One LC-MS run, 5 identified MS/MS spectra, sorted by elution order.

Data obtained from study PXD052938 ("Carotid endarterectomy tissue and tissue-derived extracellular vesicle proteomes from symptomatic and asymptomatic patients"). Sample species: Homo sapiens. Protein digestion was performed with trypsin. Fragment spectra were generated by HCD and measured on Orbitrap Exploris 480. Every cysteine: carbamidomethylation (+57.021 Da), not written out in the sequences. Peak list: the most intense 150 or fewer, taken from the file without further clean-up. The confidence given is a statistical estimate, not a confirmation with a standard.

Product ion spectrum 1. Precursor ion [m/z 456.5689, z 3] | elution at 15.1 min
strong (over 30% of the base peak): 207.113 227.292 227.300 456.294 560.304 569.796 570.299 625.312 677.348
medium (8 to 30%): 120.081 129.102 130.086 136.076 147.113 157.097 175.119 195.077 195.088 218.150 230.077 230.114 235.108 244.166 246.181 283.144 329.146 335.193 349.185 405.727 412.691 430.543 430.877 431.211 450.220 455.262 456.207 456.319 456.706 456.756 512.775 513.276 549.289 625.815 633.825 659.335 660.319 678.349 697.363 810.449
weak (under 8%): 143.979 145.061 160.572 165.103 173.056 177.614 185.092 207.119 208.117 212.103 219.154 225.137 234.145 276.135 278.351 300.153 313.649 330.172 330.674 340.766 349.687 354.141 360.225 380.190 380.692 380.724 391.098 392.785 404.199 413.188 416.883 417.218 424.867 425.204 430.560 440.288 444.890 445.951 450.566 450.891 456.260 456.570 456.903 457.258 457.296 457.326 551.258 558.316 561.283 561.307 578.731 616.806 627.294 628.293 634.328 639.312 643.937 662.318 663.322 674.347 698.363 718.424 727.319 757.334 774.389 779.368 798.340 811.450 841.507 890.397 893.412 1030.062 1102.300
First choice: TQNDVLHAENVK, probability 99%
Elemental formula: C57H94N18O21
Bond coverage: 9 of 11
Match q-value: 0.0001
Residues whose order the peaks leave open: D4-V5, A8-E9
Peaks accounted for: 129.10 [y1-H2O] | 130.09 [y1-NH3] | 147.11 [y1] | 212.10 [b2-H2O] | 230.11 [b2] | 246.18 [y2] | 329.15 [NDV internal] | 349.19 [y6^2+] | 349.69 [y6^2+ isotope] | 360.23 [y3] | 405.73 [y7^2+] | 450.57 [precursor-H2O^3+] | 450.89 [precursor-NH3^3+] | 456.57 [precursor^3+] | 456.90 [precursor^3+ isotope] | 512.78 [y9^2+] | 513.28 [y9^2+ isotope] | 560.30 [y5] | 561.28 [y10-NH3^2+] | 561.31 [y5 isotope] | 569.80 [y10^2+] | 570.30 [y10^2+ isotope] | 625.31 [y11-NH3^2+] | 625.82 [y11-NH3^2+ isotope] | 633.83 [y11^2+] | 634.33 [y11^2+ isotope] | 697.36 [y6] | 698.36 [y6 isotope] | 810.45 [y7] | 811.45 [y7 isotope]

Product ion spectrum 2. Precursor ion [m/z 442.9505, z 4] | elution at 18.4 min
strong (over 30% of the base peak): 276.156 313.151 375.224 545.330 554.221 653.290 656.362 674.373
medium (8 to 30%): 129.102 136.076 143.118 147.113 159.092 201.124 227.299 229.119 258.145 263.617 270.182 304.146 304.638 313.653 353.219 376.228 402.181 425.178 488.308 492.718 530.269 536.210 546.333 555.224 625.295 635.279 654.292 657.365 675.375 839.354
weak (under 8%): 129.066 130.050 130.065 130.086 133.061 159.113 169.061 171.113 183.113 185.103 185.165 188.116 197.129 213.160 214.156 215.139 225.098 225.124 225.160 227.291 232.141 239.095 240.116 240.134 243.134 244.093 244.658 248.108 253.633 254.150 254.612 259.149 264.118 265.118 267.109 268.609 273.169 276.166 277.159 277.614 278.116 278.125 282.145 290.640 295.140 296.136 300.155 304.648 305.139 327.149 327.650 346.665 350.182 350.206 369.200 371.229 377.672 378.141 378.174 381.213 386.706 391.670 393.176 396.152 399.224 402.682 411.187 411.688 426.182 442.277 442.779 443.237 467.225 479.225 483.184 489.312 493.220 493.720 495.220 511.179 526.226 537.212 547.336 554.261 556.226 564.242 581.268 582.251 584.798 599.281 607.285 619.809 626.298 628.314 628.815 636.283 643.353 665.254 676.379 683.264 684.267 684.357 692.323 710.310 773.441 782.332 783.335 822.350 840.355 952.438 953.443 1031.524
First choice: QIDQNWYEGEHHGR, probability 90%
Elemental formula: C76H105N25O25
Bond coverage: 7 of 13
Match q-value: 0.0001
Residues whose order the peaks leave open: Q1-N5, G9-E10, G13-R14
Peaks accounted for: 136.08 [imm. Y] | 159.09 [imm. W] | 185.10 [y3^2+] | 214.16 [a2] | 225.12 [b2-NH3] | 232.14 [y2] | 253.63 [y4^2+] | 346.67 [y6^2+] | 369.20 [y3] | 402.18 [y7-H2O^2+] | 402.68 [y7-H2O^2+ isotope] | 411.19 [y7^2+] | 411.69 [y7^2+ isotope] | 467.23 [b4-H2O] | 492.72 [y8^2+] | 493.22 [y8^2+ isotope] | 493.72 [y8^2+ 2nd isotope] | 581.27 [b5-H2O] | 582.25 [b5-NH3] | 599.28 [b5] | 692.32 [y6]

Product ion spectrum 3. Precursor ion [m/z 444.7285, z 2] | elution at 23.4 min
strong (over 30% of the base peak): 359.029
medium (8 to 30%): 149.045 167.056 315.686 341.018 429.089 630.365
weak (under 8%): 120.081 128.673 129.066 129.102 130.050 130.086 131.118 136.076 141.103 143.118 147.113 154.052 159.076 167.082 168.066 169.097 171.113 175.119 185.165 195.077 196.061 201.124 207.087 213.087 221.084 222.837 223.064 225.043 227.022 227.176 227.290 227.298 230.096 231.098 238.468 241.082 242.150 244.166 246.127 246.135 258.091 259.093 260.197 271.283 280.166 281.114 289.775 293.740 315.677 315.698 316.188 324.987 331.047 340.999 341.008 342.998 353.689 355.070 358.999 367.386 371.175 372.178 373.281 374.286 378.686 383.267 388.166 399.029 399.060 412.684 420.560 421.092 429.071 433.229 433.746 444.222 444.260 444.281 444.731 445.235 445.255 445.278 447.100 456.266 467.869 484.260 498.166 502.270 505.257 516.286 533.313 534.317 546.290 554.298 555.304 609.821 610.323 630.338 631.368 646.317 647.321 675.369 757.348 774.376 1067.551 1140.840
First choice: EEPCLLK, probability 99%
Elemental formula: C38H65N9O13S
Bond coverage: 5 of 6
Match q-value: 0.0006
Residues whose order the peaks leave open: none
Peaks accounted for: 129.10 [y1-H2O] | 130.09 [y1-NH3] | 147.11 [y1] | 231.10 [a2] | 241.08 [b2-H2O] | 260.20 [y2] | 315.69 [y5^2+] | 316.19 [y5^2+ isotope] | 371.18 [PCL internal] | 372.18 [PCL internal isotope] | 373.28 [y3] | 374.29 [y3 isotope] | 444.73 [precursor^2+] | 445.24 [precursor^2+ isotope] | 484.26 [PCLL internal] | 498.17 [b4-H2O] | 516.29 [y4-NH3] | 533.31 [y4] | 534.32 [y4 isotope] | 630.37 [y5] | 631.37 [y5 isotope]

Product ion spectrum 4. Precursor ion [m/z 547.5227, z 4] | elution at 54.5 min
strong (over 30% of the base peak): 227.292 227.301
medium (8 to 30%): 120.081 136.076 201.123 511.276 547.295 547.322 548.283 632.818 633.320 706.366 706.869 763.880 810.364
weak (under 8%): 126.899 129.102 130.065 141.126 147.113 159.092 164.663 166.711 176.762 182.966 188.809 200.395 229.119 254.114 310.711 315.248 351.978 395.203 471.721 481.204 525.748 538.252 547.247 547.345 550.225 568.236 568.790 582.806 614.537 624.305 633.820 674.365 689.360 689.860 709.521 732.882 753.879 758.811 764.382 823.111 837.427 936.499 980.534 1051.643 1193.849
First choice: EHDVSLEIQDLRLEDYGR, probability 90%
Elemental formula: C93H147N27O34
Bond coverage: 8 of 17
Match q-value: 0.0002
Residues whose order the peaks leave open: E1-V4, L11-D15, Y16-R18
Peaks accounted for: 136.08 [imm. Y] | 395.20 [y3] | 481.20 [b4] | 511.28 [y8^2+] | 550.23 [b5-H2O] | 568.24 [b5] | 568.79 [y9^2+] | 624.31 [y10-NH3^2+] | 632.82 [y10^2+] | 633.32 [y10^2+ isotope] | 633.82 [y10^2+ 2nd isotope] | 689.36 [y11^2+] | 689.86 [y11^2+ isotope] | 753.88 [y12^2+] | 810.36 [b7]

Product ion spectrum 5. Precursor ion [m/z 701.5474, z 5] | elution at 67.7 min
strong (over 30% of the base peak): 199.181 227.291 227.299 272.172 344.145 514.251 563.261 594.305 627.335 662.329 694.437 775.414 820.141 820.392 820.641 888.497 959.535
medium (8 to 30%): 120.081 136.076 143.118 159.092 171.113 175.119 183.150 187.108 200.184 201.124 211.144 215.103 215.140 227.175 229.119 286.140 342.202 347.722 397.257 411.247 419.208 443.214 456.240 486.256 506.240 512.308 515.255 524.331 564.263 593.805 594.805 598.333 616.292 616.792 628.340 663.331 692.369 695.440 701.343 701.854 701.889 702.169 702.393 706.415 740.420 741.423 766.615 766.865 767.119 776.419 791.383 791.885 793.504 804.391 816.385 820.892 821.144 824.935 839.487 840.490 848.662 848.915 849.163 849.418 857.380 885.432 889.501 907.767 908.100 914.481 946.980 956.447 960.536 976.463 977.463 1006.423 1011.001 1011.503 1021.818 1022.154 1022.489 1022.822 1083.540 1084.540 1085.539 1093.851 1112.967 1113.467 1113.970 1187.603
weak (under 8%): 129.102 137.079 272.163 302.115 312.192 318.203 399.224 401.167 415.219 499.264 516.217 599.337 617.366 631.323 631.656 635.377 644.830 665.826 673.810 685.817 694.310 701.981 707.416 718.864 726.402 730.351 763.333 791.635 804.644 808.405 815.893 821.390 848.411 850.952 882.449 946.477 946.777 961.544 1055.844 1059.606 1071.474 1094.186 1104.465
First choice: IIDVVQDHYVDWEQDM[+15.9949]ERYPYVGILHVR, probability 99%
Elemental formula: C159H235N41O47S
Bond coverage: 14 of 27
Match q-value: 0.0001
Residues whose order the peaks leave open: V5-D7, H8-Y9, V10-W12, M16-Y21, G23-I24, H26-V27
Peaks accounted for: 136.08 [imm. Y] | 137.08 [imm. Y isotope] | 159.09 [imm. W] | 175.12 [y1] | 199.18 [a2] | 200.18 [a2 isotope] | 227.18 [b2] | 342.20 [b3] | 347.72 [y6^2+] | 397.26 [y7^2+] | 411.25 [y3] | 524.33 [y4] | 631.32 [y15^3+] | 631.66 [y15^3+ isotope] | 694.44 [y6] | 695.44 [y6 isotope] | 793.50 [y7] | 824.94 [y13^2+] | 882.45 [y14^2+] | 907.77 [y21^3+] | 908.10 [y21^3+ isotope] | 914.48 [y15-CH4SO^2+] | 946.48 [y15^2+] | 1011.00 [y16^2+] | 1011.50 [y16^2+ isotope] | 1021.82 [y24^3+] | 1022.15 [y24^3+ isotope] | 1022.49 [y24^3+ 2nd isotope] | 1022.82 [y24^3+ 3rd isotope] | 1083.54 [b9]